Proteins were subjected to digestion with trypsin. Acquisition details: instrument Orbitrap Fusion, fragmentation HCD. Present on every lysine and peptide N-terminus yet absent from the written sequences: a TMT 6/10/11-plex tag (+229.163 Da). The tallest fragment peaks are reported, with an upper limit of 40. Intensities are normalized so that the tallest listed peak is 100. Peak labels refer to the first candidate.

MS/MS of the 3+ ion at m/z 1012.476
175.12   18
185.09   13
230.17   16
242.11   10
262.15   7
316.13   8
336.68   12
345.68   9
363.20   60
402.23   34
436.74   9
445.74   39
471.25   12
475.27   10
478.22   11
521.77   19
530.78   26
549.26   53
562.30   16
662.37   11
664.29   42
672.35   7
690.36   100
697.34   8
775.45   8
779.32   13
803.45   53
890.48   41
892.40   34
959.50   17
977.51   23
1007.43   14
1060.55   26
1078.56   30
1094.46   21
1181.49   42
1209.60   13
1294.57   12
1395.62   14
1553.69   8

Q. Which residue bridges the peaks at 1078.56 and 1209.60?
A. The observed gap, 131.04, agrees with the residue mass of methionine (M), 131.04.

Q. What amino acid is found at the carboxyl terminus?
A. R, that is, arginine.

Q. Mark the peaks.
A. 175.12 y(1), 262.15 y(2), 363.20 y(3), 478.22 y(4), 549.26 y(5), 664.29 y(6), 779.32 y(7), 892.40 y(8), 1007.43 y(9), 1094.46 y(10), 1181.49 y(11), 1294.57 y(12), 1395.62 y(13), 1553.69 y(15), 475.27 b(3), 562.30 b(4), 690.36 b(5), 803.45 b(6), 890.48 b(7), 977.51 b(8), 1078.56 b(9), 1209.60 b(10), 672.35 b(5)-H2O, 959.50 b(8)-H2O, 1060.55 b(9)-H2O, 662.37 a(5), 775.45 a(6), 230.17 tag ion

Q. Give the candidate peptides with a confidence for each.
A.
1. STGSQLSSTMTTASATLSSDLDDADTSR [99%]

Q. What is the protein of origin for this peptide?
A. Mitochondrial coenzyme A transporter SLC25A42 (DPCoAC, Q9VDL7), residues 16 to 43.

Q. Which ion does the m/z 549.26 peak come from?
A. m/z 549.26: y(5), the last 5 residues (ADTSR), charge 1+.

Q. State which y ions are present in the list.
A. y1, y2, y3, y4, y5, y6, y7, y8, y9, y10, y11, y12, y13 and y15.